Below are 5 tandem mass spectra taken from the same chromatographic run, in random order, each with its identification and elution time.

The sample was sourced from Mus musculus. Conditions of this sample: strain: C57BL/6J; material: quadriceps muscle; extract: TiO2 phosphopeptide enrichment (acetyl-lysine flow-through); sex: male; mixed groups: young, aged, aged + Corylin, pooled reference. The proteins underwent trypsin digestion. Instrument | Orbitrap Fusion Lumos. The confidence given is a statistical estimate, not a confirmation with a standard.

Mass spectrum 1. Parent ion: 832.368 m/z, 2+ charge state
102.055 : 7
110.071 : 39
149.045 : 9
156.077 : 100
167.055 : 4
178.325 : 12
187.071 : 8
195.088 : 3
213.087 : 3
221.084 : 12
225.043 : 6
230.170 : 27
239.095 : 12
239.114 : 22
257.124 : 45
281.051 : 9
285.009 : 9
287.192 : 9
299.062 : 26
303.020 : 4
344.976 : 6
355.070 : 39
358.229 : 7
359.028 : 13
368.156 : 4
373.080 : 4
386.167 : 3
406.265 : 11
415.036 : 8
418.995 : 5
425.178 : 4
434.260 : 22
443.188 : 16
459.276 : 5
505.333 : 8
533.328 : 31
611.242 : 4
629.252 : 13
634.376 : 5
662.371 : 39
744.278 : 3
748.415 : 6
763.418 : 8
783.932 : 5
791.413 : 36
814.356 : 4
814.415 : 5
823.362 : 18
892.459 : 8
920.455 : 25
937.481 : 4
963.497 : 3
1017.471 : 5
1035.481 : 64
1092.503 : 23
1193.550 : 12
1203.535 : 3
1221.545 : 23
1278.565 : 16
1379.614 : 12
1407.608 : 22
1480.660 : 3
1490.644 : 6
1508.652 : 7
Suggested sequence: (+229.16)-GFVEEEDGEGETH, probability 0.99
What each peak is: y1 156.077 | y2 257.124 | y3 386.167 | y4 443.188 | y6 629.252 | y7 744.278 | b1 287.192 | b2 434.260 | b3 533.328 | b4 662.371 | b5 791.413 | b6 920.455 | b7 1035.481 | b8 1092.503 | b9 1221.545 | b10 1278.565 | b11 1407.608 | b12 1508.652 | y2-H2O 239.114 | y3-H2O 368.156 | y4-H2O 425.178 | y6-H2O 611.242 | b7-H2O 1017.471 | b9-H2O 1203.535 | b12-H2O 1490.644 | a2 406.265 | a3 505.333 | a4 634.376 | a5 763.418 | a6 892.459 | a9 1193.550 | a11 1379.614 | a12 1480.660 | precursor-H2O 2+ 823.362 | int. GE 187.071 | Imm-E 102.055 | Imm-H 110.071 | cleaved tag 230.170
Elution time: 32.7 minutes

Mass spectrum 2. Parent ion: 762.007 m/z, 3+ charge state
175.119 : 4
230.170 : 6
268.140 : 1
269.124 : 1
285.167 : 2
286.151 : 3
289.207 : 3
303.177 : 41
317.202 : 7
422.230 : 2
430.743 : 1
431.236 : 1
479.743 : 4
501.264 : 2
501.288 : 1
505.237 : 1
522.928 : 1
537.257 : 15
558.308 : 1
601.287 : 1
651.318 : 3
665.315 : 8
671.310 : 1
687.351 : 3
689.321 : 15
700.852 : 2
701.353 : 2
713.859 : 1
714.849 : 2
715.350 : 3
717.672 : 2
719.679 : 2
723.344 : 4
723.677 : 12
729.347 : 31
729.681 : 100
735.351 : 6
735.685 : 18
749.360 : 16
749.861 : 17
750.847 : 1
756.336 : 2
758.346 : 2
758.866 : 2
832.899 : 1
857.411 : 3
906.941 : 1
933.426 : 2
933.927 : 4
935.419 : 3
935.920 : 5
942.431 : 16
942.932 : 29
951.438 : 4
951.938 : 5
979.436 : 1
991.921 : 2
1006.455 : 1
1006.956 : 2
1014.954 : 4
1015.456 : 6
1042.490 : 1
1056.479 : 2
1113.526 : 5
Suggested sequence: (+229.16)-SPSGERDDAGQVS(+79.97)PSSDQR, probability 0.99
What each peak is: y1 175.119 | y2 303.177 | y4 505.237 | y6 689.321 | b1 317.202 | b3 501.288 | b4 558.308 | b5 687.351 | b6 2+ 422.230 | b7 2+ 479.743 | b8 2+ 537.257 | b10 2+ 601.287 | b11 2+ 665.315 | b12 2+ 714.849 | y2-H2O 285.167 | y2-NH3 286.151 | y6-H2O 671.310 | y7-H3PO4 758.346 | y8-H3PO4 857.411 | y10-H3PO4 1042.490 | y11-H3PO4 1113.526 | y18-H3PO4 2+ 935.419 | b8-NH3 1056.479 | b13-H3PO4 2+ 749.360 | b17-H3PO4 2+ 942.431 | b18-H3PO4 2+ 1006.455 | a1 289.207 | precursor-H3PO4 3+ 729.347 | precursor-NH3 3+ 756.336 | cleaved tag 230.170 | b12 2+ isotope 715.350 | b13-H3PO4 2+ isotope 749.861 | y18-H3PO4 2+ isotope 935.920 | b17-H3PO4 2+ isotope 942.932 | b18-H3PO4 2+ isotope 1006.956
Elution time: 16.3 minutes

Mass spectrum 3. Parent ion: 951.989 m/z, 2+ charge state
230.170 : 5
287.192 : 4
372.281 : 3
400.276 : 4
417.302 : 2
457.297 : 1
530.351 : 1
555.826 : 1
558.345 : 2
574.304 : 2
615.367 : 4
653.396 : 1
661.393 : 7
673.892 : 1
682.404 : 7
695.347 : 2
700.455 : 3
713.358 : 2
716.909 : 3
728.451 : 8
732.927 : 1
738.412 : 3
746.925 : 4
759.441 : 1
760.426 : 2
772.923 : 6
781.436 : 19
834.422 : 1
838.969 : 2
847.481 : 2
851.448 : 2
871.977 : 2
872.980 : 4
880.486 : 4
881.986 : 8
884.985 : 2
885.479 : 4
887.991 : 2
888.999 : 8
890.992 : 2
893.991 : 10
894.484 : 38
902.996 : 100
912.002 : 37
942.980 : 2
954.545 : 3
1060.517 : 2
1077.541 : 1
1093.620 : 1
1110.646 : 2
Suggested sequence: (+229.16)-GLGTGLPERPRES(+79.97)PQ, probability 0.99
What each peak is: b1 287.192 | b2 400.276 | b3 457.297 | b4 558.345 | b5 615.367 | b6 728.451 | b8 954.545 | b9 1110.646 | b9 2+ 555.826 | b11 2+ 682.404 | b12 2+ 746.925 | y6-H3PO4 695.347 | y7-H3PO4 851.448 | y9-H3PO4 1077.541 | b9-NH3 1093.620 | b11-NH3 2+ 673.892 | b12-NH3 2+ 738.412 | b13-H3PO4 2+ 781.436 | a2 372.281 | a4 530.351 | a6 700.455 | precursor-H3PO4 2+ 902.996 | precursor-H2O 2+ 942.980 | cleaved tag 230.170
Elution time: 37.6 minutes

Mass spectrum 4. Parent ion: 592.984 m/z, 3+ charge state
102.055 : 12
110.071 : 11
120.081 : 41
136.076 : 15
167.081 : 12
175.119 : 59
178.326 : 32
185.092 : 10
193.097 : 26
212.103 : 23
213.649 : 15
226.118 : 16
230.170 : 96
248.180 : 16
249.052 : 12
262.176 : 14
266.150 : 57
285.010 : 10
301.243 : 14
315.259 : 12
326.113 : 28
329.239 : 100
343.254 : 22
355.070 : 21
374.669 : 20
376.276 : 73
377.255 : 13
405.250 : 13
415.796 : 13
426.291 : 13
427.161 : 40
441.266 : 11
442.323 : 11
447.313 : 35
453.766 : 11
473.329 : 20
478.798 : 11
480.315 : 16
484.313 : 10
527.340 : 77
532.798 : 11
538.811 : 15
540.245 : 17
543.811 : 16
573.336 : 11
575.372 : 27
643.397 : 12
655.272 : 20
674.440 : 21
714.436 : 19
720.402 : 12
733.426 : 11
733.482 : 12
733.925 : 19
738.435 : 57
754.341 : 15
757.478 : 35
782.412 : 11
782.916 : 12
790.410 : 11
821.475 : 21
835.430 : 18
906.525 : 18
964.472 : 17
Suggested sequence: (+229.16)-VPTPNVSVVDLTC(+47.98)R, probability 0.90
What each peak is: y1 175.119 | y2 326.113 | y3 427.161 | y4 540.245 | y5 655.272 | y6 754.341 | b1 329.239 | b2 426.291 | b3 527.340 | b5 738.435 | b7-H2O 906.525 | a1 301.243 | cleaved tag 230.170
Elution time: 61.4 minutes

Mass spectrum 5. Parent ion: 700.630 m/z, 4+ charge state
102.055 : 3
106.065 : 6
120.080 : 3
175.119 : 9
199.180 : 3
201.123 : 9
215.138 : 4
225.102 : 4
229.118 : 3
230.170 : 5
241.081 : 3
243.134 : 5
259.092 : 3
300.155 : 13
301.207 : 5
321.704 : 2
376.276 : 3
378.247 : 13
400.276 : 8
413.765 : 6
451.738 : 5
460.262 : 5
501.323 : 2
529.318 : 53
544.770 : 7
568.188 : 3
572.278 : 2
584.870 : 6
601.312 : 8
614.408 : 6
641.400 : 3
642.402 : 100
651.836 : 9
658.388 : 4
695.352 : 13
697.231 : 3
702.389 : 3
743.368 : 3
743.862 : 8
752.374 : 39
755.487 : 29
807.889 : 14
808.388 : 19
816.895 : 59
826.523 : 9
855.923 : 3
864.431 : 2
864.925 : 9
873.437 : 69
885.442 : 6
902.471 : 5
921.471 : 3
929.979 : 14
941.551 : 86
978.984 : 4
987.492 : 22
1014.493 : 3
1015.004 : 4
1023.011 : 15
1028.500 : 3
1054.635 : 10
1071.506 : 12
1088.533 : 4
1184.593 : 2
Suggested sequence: (+229.16)-AVEILADIIQ(+0.98)NSTLGEAEIERER, probability 0.95
What each peak is: y1 175.119 | y3 460.262 | y5 702.389 | y7 902.471 | y7 2+ 451.738 | y9 1088.533 | y9 2+ 544.770 | y10 2+ 601.312 | y11 2+ 651.836 | y12 2+ 695.352 | y13 2+ 752.374 | y14 2+ 816.895 | y15 2+ 873.437 | y16 2+ 929.979 | y17 2+ 987.492 | y18 2+ 1023.011 | b1 301.207 | b2 400.276 | b3 529.318 | b4 642.402 | b5 755.487 | b6 826.523 | b7 941.551 | b8 1054.635 | y4-NH3 572.278 | y7-NH3 885.442 | y8-NH3 1014.493 | y9-NH3 1071.506 | y10-NH3 1184.593 | y13-H2O 2+ 743.368 | y13-NH3 2+ 743.862 | y14-H2O 2+ 807.889 | y14-NH3 2+ 808.388 | y15-H2O 2+ 864.431 | y15-NH3 2+ 864.925 | y16-NH3 2+ 921.471 | y17-NH3 2+ 978.984 | a3 501.323 | a4 614.408 | int. VE-CO 201.123 | int. TL 215.138 | int. VE 229.118 | int. EI 243.134 | int. LAD 300.155 | Imm-E 102.055 | cleaved tag 230.170
Elution time: 86.5 minutes